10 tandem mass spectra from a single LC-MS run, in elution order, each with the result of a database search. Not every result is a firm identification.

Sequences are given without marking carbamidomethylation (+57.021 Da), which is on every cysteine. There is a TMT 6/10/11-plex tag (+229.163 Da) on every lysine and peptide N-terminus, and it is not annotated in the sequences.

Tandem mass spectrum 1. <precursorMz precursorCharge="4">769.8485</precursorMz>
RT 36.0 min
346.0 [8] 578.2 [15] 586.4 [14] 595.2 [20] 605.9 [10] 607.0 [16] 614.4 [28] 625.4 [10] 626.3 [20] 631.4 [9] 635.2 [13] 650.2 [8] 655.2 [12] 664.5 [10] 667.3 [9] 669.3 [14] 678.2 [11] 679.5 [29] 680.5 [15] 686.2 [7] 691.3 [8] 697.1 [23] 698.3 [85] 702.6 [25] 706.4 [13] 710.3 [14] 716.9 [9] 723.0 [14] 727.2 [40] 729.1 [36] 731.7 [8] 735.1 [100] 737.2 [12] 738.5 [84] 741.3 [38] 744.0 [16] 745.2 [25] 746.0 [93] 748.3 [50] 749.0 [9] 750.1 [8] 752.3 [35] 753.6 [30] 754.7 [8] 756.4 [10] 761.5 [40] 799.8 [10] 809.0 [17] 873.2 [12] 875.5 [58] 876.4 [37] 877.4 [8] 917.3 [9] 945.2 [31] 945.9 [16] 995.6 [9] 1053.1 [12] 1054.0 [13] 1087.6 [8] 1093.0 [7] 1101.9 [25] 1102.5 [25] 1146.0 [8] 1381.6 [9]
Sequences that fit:
#1 LQDSSDPDTGSEEEGSSRLSPPHS[+79.9663]PR (55%)
#2 LQDSSDPDTGSEEEGSSRLS[+79.9663]PPHSPR (10%)
The fragments leave the site open.
Annotation for the leading candidate: y(20)+++ or y(13)-H2O++ at 735.1, b(6) at 875.5, b(6) M+1 at 876.4, y(17)++ at 945.2, y(12)++ at 679.5, y(19)+++ at 702.6, y(13)++ at 744.0, b(3) at 586.4, b(18)++ at 1054.0, y(5)-H2O or b(4)-H2O at 655.2, y(19)++ at 1053.1, y(15)++ at 873.2, y(18)++ at 995.6, b(8) at 1087.6

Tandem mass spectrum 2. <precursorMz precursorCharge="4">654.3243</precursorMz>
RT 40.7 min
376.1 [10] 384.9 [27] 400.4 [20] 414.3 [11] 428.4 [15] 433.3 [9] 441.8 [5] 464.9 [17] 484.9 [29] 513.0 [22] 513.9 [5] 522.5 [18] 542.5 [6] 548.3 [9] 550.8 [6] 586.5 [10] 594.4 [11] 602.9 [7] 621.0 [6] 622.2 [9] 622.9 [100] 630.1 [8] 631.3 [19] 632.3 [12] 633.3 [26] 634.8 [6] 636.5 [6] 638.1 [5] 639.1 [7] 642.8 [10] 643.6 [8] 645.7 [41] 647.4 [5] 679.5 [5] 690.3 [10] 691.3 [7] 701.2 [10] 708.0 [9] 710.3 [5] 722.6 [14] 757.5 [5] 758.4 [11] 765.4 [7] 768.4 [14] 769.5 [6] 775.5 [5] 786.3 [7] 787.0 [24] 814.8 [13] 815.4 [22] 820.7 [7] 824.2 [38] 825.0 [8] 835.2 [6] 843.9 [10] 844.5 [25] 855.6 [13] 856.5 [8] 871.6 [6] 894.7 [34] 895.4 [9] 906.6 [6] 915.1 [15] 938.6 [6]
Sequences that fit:
#1 QFQGHTDGASCIDISHD[-18.0106]GTK (45%)
#2 QFQGHTDGASCIDISHDGT[-18.0106]K (40%)
The fragments leave the site open.
Annotation for the leading candidate: b(13)++ at 824.2, y(15)++ at 894.7, y(7)++ at 484.9, y(5)++ at 384.9, b(3) at 633.3, y(4) at 631.3, b(7)++ at 522.5, b(6)++ at 464.9, y(6)++ at 428.4, y(5) at 768.4, y(11)++ at 722.6, y(6) at 855.6, b(5)++ at 414.3, b(9)++ at 586.5, b(4) at 690.3, y(1) at 376.1, y(14)++ at 843.9, b(10)++ at 630.1, y(6) M+1 at 856.5, y(13)++ at 786.3, y(5) M+1 at 769.5

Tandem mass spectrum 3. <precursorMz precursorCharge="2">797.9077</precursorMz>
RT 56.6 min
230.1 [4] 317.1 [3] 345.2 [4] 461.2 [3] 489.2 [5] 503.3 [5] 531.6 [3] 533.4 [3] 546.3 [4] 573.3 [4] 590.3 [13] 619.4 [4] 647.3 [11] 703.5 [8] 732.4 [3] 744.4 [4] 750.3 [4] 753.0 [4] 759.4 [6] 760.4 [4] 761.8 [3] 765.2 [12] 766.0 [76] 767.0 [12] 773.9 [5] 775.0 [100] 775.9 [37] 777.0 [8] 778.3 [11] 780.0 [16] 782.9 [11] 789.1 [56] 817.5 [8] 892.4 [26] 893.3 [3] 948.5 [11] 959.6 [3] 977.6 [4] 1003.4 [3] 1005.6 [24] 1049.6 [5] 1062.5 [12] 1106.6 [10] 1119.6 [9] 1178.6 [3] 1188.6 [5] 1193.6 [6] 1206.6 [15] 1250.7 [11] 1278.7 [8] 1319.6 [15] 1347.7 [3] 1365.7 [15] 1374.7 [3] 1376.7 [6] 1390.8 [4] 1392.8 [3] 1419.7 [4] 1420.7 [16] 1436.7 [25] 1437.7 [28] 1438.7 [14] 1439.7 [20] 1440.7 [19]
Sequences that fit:
#1 S[+27.9949]GSGTMNLGGSLTR (75%)
#2 SGS[+27.9949]GTMNLGGSLTR (10%)
The fragments leave the site open.
Annotation for the leading candidate: p-H2O++ at 789.1, b(7) at 892.4, b(8) at 1005.6, b(13) at 1420.7, b(11) at 1206.6, b(12) at 1319.6, y(6) at 590.3, b(9) at 1062.5, b(5) at 647.3, y(9) at 948.5, b(6) at 778.3, y(13) at 1250.7, y(11) at 1106.6, b(10) at 1119.6, y(7) at 703.5, y(8) at 817.5, y(12) at 1193.6, b(3) at 489.2, y(10) at 1049.6, b(11)-H2O at 1188.6, y(6)-NH3 at 573.3, b(4) at 546.3, a(5) at 619.4, a(8) at 977.6, b(1) at 345.2, a(3) at 461.2, a(11) at 1178.6, a(1) at 317.1, a(13) at 1392.8, b(7) M+1 at 893.3, y(5) at 533.4

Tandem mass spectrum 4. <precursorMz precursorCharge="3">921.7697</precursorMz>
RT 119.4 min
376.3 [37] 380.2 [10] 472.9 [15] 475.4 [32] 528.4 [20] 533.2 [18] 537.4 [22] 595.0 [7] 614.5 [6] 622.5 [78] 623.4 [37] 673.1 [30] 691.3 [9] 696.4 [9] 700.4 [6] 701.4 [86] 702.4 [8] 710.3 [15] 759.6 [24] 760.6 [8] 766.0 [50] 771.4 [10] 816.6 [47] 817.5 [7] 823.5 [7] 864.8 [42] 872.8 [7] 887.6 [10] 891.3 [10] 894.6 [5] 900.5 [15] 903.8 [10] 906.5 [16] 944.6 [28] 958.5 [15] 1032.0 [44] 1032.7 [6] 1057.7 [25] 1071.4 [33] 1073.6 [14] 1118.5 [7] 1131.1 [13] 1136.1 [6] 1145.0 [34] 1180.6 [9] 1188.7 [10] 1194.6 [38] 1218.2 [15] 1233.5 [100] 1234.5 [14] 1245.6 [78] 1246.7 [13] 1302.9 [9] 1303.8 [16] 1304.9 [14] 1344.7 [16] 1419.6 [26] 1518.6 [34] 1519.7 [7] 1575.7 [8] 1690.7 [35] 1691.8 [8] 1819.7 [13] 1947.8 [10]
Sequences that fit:
#1 VGT[+27.9949]GEPCCDWVGDEGAGHFVK (85%)
Calculated monoisotopic mass: 2762.2834 Da; Matched intensity: 80%; Backbone bonds with an ion: 16 of 20
Annotation: b(9) at 1233.5, b(5) at 701.4, y(3) at 622.5, y(10) at 1245.6, y(12)++ at 766.0, y(5) at 816.6, y(16)++ at 1032.0, b(20)++ at 1194.6, y(1) at 376.3, b(13) at 1690.7, b(11) at 1518.6, b(19)++ at 1145.0, b(18)++ at 1071.4, y(2) at 475.4, y(11)++ at 673.1, y(7) at 944.6, b(10) at 1419.6, y(4) at 759.6, y(8)++ at 537.4, y(11) at 1344.7, y(7)++ at 472.9, b(7) at 958.5, b(10)++ at 710.3, y(20)++ at 1218.2, b(9) M+1 at 1234.5, y(8) at 1073.6, y(10) M+1 at 1246.7, b(14) at 1819.7, b(16) at 1947.8, y(4)++ at 380.2, y(9) at 1188.7, y(6) at 887.6, y(14)++ at 903.8, y(19)-H2O++ at 1180.6, b(5) M+1 at 702.4, y(4) M+1 at 760.6, b(13) M+1 at 1691.8, b(12) at 1575.7, y(9)++ at 595.0, b(8) at 1118.5, b(11) M+1 at 1519.7, y(5) M+1 at 817.5, y(13)++ at 823.5, b(19)-H2O++ at 1136.1, y(10)-H2O++ at 614.5, y(14)-H2O++ at 894.6

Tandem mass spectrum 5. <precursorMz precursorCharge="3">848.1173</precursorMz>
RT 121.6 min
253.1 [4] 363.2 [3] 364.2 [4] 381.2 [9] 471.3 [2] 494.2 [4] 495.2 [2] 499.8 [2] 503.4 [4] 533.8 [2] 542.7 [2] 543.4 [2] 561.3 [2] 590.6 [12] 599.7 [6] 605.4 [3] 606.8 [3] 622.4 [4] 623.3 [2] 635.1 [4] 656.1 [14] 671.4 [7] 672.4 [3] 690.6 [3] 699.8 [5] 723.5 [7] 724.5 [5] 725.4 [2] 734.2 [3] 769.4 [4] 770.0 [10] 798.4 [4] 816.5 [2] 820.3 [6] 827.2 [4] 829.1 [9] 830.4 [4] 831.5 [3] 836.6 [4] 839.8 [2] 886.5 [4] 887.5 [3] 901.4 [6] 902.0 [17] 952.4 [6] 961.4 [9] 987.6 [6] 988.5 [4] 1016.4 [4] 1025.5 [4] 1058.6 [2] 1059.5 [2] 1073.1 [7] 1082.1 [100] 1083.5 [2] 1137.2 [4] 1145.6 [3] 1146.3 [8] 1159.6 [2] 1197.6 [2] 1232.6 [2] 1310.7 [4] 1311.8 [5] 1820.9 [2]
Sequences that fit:
#1 TATPAPSQTLISSATYTQIQPH (90%)
Calculated monoisotopic mass: 2541.3278 Da; Matched intensity: 55%; Backbone bonds with an ion: 13 of 21
Annotation: b(19)++ at 1082.1, b(11)++ at 656.1, y(3) at 381.2, b(17)++ at 961.4, b(15)++ at 829.1, y(6) at 723.5, b(5) at 671.4, y(8) at 987.6, b(11) at 1310.7, y(5) at 622.4, y(7) at 886.5, y(3)-NH3 at 364.2, y(4) at 494.2, y(2) at 253.1, b(3) at 503.4, y(8) M+1 at 988.5, b(12)-H2O++ at 690.6, b(5) M+1 at 672.4, y(10) at 1145.6, y(3)-H2O at 363.2, y(9) at 1058.6, b(10) at 1197.6, y(5) M+1 at 623.3, y(11) at 1232.6, y(9) M+1 at 1059.5

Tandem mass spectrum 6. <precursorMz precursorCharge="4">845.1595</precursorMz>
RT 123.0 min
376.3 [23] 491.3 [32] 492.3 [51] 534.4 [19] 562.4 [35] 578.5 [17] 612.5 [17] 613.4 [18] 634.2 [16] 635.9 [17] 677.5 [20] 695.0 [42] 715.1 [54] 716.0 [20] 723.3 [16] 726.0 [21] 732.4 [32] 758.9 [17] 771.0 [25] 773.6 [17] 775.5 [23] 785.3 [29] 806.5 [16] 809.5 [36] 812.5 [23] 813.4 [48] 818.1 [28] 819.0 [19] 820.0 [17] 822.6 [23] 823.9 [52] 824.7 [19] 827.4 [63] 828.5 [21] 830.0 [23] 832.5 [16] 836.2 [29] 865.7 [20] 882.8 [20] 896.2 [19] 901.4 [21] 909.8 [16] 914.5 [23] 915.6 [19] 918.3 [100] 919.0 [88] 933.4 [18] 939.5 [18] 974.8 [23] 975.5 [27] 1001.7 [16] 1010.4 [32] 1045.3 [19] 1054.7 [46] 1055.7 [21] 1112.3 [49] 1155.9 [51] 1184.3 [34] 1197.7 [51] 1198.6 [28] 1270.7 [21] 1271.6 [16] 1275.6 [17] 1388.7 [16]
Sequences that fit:
#1 DYYNPQPYPSYEGGAGTPSGTAAAVAADK at M+1 (60%)
#2 DYYNPQ[+0.9840]PYPSYEGGAGTPSGTAAAVAADK (15%)
#3 DYYN[+0.9840]PQPYPSYEGGAGTPSGTAAAVAADK (10%)
Deamidation and a 13C precursor both add about 1 Da.
Annotation for the leading candidate: y(13)++ at 695.0, b(11)++ at 809.5, y(3) at 562.4, y(23)++ at 1184.3, y(2) at 491.3, b(6) at 1010.4, y(5) at 732.4, b(4) at 785.3, y(1) at 376.3, b(8) or y(12)-NH3 at 1270.7, y(15)++ at 758.9, y(14)++ at 723.3, y(13) at 1388.7

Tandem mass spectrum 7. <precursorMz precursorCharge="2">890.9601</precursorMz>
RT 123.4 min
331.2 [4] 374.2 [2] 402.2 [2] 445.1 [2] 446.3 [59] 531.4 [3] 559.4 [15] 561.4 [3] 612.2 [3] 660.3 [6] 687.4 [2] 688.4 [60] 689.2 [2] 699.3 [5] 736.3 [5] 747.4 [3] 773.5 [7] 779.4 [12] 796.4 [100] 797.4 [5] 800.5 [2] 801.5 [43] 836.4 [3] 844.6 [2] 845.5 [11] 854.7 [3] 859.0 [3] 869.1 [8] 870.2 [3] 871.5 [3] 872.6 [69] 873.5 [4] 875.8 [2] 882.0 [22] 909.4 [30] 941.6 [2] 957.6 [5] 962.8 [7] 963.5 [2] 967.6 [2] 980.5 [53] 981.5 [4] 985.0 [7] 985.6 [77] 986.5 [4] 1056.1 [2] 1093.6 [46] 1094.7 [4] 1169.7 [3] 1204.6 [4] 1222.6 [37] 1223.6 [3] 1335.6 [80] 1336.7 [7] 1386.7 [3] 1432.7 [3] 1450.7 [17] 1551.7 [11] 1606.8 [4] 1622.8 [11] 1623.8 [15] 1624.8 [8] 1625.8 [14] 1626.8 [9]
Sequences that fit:
#1 TDIQ[+0.9840]IALPSGCYGR (99%)
Calculated monoisotopic mass: 1779.9028 Da; Matched intensity: 84%; Backbone bonds with an ion: 11 of 13
Annotation: y(7) at 796.4, y(12) at 1335.6, b(7) at 985.6, b(6) at 872.6, b(4) at 688.4, b(2) at 446.3, y(9) at 980.5, y(10) at 1093.6, b(5) at 801.5, y(11) at 1222.6, y(8) at 909.4, p-H2O++ at 882.0, y(13) at 1450.7, b(3) at 559.4, y(7)-NH3 at 779.4, a(5) at 773.5, y(12) M+1 at 1336.7, a(4) at 660.3, y(7) M+1 at 797.4, y(6) at 699.3, a(7) at 957.6, b(1) at 331.2, y(9) M+1 at 981.5, y(10) M+1 at 1094.7, b(6) M+1 at 873.5, b(13) at 1606.8, b(7) M+1 at 986.5, y(11)-H2O at 1204.6, b(9) at 1169.7, b(11) at 1386.7, y(11) M+1 at 1223.6, a(3) at 531.4, y(13)-H2O at 1432.7, a(6) at 844.6, b(7)-H2O at 967.6

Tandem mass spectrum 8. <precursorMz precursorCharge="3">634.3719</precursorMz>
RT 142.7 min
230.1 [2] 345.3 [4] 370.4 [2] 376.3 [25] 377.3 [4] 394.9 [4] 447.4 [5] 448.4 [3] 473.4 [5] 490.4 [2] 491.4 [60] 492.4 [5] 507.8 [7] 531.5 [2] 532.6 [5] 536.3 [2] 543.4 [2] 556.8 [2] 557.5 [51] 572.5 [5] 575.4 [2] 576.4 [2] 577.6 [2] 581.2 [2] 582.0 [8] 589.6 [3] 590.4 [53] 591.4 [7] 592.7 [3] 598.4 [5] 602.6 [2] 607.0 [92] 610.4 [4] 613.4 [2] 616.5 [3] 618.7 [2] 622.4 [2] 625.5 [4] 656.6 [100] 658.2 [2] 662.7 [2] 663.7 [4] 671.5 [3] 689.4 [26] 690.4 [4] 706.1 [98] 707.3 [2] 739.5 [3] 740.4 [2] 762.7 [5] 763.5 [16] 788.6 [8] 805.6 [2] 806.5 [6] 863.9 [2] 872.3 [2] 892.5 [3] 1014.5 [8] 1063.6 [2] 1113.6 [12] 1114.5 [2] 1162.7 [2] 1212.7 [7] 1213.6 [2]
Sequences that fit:
#1 LLAENEDVVVVDK (99%)
Calculated monoisotopic mass: 1900.0923 Da; Matched intensity: 84%; Backbone bonds with an ion: 6 of 12
Annotation: b(10)++ or b(4) at 656.6, b(11)++ at 706.1, b(9)++ at 607.0, y(2) at 491.4, y(3) at 590.4, b(8)++ at 557.5, y(4) at 689.4, y(1) at 376.3, b(12)++ at 763.5, b(8) at 1113.6, y(5) at 788.6, b(7) at 1014.5, b(9) at 1212.7, y(3) M+1 at 591.4, b(7)++ at 507.8, y(3)-H2O at 572.5, y(2) M+1 at 492.4, y(2)-H2O at 473.4, y(1) M+1 at 377.3, y(4) M+1 at 690.4, y(5)++ at 394.9, y(4)++ at 345.3, y(4)-H2O at 671.5, b(8) M+1 at 1114.5, b(9) M+1 at 1213.6

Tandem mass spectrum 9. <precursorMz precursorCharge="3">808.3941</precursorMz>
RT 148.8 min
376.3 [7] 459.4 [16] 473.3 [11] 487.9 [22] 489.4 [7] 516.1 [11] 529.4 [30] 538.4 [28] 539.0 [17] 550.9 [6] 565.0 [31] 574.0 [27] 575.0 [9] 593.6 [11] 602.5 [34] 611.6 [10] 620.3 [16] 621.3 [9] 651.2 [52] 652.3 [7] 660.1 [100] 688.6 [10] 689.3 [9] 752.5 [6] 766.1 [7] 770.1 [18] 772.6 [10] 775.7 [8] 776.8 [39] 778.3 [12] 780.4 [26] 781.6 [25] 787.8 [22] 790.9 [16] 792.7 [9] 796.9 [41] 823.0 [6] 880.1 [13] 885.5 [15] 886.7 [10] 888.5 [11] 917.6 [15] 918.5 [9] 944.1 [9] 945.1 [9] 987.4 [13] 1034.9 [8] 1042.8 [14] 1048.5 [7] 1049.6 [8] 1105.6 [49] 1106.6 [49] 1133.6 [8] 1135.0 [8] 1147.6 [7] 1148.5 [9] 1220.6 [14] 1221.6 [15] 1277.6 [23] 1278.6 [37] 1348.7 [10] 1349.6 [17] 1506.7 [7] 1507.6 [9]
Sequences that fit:
#1 GYGICHGTAGN[+0.9840]GYSFLSLYR (98%)
Calculated monoisotopic mass: 2422.1579 Da; Matched intensity: 43%; Backbone bonds with an ion: 11 of 19
Annotation: b(11)++ at 660.1, y(9) at 1105.6, b(10)++ at 602.5, y(4) at 538.4, b(9)++ at 574.0, b(5) at 780.4, y(11) at 1277.6, b(7)++ at 487.9, b(13)++ at 770.1, b(4) at 620.3, b(6)++ at 459.4, y(7) at 885.5, b(6) at 917.6, y(10) at 1220.6, y(18)++ or b(17)++ at 987.4, y(12) at 1348.7, b(12)++ at 688.6, y(7) M+1 at 886.7, b(6) M+1 at 918.5, y(14) at 1506.7, b(3)-H2O at 489.4, y(8) at 1048.5, a(5) at 752.5

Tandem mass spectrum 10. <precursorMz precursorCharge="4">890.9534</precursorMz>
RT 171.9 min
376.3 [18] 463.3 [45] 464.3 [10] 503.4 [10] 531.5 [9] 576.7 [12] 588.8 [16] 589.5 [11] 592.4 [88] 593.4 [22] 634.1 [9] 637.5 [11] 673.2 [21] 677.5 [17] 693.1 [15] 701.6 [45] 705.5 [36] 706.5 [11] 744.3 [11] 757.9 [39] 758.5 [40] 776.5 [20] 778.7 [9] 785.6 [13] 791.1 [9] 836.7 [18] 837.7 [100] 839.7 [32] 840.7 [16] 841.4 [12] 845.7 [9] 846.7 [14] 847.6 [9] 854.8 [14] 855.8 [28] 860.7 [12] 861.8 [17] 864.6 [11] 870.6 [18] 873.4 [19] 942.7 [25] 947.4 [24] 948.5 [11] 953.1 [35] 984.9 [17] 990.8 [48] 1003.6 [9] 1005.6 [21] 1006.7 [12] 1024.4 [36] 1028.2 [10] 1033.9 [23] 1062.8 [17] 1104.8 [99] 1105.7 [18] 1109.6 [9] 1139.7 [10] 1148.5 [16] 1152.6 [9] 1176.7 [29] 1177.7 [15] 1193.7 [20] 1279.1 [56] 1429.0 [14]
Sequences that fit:
#1 VITNQYNNPAGLYSSENISNFN[+0.9840]NALESK (55%)
#2 VITNQYNNPAGLYSSENISNFNN[+0.9840]ALESK (40%)
The fragments leave the site open.
Annotation for the leading candidate: b(18)++ at 1104.8, y(3) at 592.4, b(21)++ at 1279.1, b(16)++ at 990.8, b(11)++ at 701.6, y(2) at 463.3, y(16)++ at 1024.4, y(4) at 705.5, b(13)++ at 839.7, b(8) at 1176.7, y(15)++ at 942.7, y(3) M+1 at 593.4, y(7) at 1005.6, y(5) at 776.5, y(1) at 376.3, b(7) at 1062.8, y(10)++ at 677.5, b(8) M+1 at 1177.7, b(24)++ at 1429.0, b(5) at 785.6, y(7) M+1 at 1006.7, y(4) M+1 at 706.5, y(7)++ at 503.4, y(2) M+1 at 464.3, y(9)++ at 634.1, y(8) at 1152.6, y(12)++ at 791.1

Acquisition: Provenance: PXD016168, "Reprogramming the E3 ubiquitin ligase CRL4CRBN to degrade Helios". In terms of species, the sample is from Homo sapiens. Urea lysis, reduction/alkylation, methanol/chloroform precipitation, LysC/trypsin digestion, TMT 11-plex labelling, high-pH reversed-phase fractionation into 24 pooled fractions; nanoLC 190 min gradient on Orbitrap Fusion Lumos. The sample: run type: fraction series; strain: Jurkat; material: cells; health: T-cell acute lymphoblastic leukemia cell line; time: 4 hours; tmt channels: vehicle (DMSO) x3, ALV1 1 µM, ALV2 1 µM; fraction: 7. The enzyme used for digestion was trypsin. For these measurements the instrument was Orbitrap Fusion Lumos and fragmentation was done by CID. Fragments were measured at unit resolution, so match them within 0.5 m/z.